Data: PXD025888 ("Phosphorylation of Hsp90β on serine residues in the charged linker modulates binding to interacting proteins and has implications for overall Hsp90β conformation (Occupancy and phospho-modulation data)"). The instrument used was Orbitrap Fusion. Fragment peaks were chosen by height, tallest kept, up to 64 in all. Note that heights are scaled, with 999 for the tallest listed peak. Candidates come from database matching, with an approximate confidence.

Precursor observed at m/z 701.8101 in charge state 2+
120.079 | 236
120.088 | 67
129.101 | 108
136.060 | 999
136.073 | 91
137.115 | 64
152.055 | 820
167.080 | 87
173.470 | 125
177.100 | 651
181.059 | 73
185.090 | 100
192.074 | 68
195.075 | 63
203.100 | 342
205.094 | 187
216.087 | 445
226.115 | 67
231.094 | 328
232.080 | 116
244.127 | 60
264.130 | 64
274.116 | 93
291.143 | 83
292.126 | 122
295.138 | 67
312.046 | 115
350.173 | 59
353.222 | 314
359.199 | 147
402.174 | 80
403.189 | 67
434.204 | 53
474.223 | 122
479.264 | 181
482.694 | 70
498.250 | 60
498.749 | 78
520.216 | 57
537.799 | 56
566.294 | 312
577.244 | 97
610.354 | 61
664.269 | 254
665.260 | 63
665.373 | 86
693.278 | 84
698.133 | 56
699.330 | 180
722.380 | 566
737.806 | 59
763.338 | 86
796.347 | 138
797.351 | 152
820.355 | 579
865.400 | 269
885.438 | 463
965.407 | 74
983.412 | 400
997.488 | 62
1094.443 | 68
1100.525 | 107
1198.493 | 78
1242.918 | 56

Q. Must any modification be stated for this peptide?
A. Yep: phosphorylation on S10 and a heavy SILAC label on K13.

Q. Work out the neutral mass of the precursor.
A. In daltons, 1401.606, from (m/z − 1.00728) × 2.

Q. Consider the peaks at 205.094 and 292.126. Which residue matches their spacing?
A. The step is 87.032; serine (S) has residue mass 87.032 and matches it.

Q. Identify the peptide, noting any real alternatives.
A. GFSQYGVSGS(ph)PTK(+8)
Reliability: 0.95

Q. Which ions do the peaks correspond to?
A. y3 353.22, y4 520.22, y5 577.24, y6 664.27, y7 763.34, y8 820.36, y9 983.41, y11 1198.49, b2 205.09, b3 292.13, y1-H2O 137.12, y5-H3PO4 479.26, y6-H3PO4 566.29, y8-H3PO4 722.38, y9-H3PO4 885.44, y9-H2O 965.41, y10-NH3 1094.44, y11-H3PO4 1100.53, b3-H2O 274.12, b4-H2O 402.17, a2 177.10, a3 264.13, prec-NH3++ 693.28, internal-GVS-H2O 226.12, internal-GVS 244.13, imm. F 120.08, imm. Y 136.07

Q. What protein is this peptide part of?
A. GATOR2 complex protein MIOS (MIOS, Q9NXC5), residues 757 to 769.

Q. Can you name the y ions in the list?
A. y3, y4, y5, y6, y7, y8, y9 and y11.

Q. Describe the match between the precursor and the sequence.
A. A theoretical m/z of 701.8101 puts the error at 0.0 ppm.